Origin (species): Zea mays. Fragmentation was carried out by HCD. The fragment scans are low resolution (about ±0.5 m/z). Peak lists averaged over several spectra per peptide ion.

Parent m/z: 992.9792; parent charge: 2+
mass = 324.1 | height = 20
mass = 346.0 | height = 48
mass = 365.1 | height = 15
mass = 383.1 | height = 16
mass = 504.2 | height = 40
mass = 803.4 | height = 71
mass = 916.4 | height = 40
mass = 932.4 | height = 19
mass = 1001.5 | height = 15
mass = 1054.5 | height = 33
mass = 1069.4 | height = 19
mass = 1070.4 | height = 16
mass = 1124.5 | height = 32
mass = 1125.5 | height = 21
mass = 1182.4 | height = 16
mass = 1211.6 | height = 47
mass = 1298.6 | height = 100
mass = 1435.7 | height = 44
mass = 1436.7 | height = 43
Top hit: DTFWHSSAHILGESIER
Est. probability: 99%
Next best: none in contention
Mods: none
Monoisotopic mass: 1983.9439 Da
Intensity explained: 85%
Bonds covered: 8 of 16
Labelled peaks:
mz,ion
346.0,b3-18
504.2,y4
803.4,y7
916.4,y8
932.4,b8
1069.4,b9
1070.4,b9 M+1
1124.5,y10
1125.5,y10 M+1
1182.4,b10
1211.6,y11
1298.6,y12
1435.7,y13
1436.7,y13 M+1